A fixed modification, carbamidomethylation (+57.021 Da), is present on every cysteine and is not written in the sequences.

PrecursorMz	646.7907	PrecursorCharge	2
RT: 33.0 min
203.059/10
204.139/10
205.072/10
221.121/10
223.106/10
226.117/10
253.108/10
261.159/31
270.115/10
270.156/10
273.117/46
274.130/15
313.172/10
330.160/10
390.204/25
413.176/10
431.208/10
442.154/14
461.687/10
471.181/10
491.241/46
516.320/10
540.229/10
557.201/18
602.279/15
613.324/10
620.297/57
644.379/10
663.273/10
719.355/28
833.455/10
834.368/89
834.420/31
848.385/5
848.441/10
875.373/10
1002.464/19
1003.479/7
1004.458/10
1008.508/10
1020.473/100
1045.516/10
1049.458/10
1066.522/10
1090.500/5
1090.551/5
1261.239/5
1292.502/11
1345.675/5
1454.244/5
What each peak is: y2 at 261.159, b3 at 273.117, y3 at 390.204, y4 at 491.241, b5-17 at 557.201, y5-18 at 602.279, y5 at 620.297, y6 at 719.355, y7 at 834.368, y8-18 at 1002.464, y8 at 1020.473
Top candidate: SGQWDVETENK
Chance of being right: 99%
Could also be: n/a
Chemical formula: C54H81N15O22 | Intensity explained: 55% | Backbone bonds with an ion: 7 of 10 | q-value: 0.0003 | Measured neutral mass: 1291.567 Da

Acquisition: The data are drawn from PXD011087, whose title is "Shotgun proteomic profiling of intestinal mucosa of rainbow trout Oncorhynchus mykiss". The specimen is from Oncorhynchus mykiss. Conditions of this sample: material: posterior intestinal mucosa; treatment: Yersinia ruckeri biotype 2 (A7959-11) bath exposure; time: 3 days post exposure; extract: FASP tryptic digest. enzyme=trypsin. Instrument: TripleTOF 5600.